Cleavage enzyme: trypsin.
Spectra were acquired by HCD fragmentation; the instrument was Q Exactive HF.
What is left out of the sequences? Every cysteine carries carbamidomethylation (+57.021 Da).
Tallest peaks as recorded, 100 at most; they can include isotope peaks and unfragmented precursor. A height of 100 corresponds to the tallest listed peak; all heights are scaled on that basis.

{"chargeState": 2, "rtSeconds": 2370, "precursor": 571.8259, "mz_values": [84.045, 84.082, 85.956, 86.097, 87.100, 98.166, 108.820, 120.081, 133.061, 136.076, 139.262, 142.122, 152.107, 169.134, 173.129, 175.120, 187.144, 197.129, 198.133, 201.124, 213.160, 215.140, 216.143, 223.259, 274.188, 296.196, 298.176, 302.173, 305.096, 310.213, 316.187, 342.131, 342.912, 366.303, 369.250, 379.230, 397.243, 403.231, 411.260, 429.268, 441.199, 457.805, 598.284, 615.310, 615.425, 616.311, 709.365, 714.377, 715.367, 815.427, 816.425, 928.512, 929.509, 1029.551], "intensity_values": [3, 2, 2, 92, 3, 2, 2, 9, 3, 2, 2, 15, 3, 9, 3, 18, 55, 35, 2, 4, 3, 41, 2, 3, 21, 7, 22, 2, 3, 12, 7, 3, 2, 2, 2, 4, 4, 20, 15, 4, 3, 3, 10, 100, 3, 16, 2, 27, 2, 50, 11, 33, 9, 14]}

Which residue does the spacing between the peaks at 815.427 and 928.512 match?
A gap of 113.085 fits leucine or isoleucine (L/I), residue mass 113.084.

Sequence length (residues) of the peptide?
The peptide has 10 residues.

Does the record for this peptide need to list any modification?
No reportable modification.

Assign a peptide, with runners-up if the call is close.
ITLTVPDEVR (confident)

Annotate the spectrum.
84.045 is immonium E-H2O, 86.097 is immonium L/I, 87.100 is immonium L/I iso1, 173.129 is TV-CO internal, 175.120 is y1, 187.144 is a2, 197.129 is b2-H2O, 198.133 is b2-H2O iso1, 201.124 is TV internal, 215.140 is b2, 216.143 is b2 iso1, 274.188 is y2, 298.176 is TVP internal, 310.213 is b3-H2O, 316.187 is TLT internal, 342.131 is PDE internal, 403.231 is y3, 411.260 is b4-H2O, 429.268 is b4, 441.199 is VPDE internal, 598.284 is y5-NH3, 615.310 is y5, 616.311 is y5 iso1, 714.377 is y6, 815.427 is y7, 816.425 is y7 iso1, 928.512 is y8, 929.509 is y8 iso1, 1029.551 is y9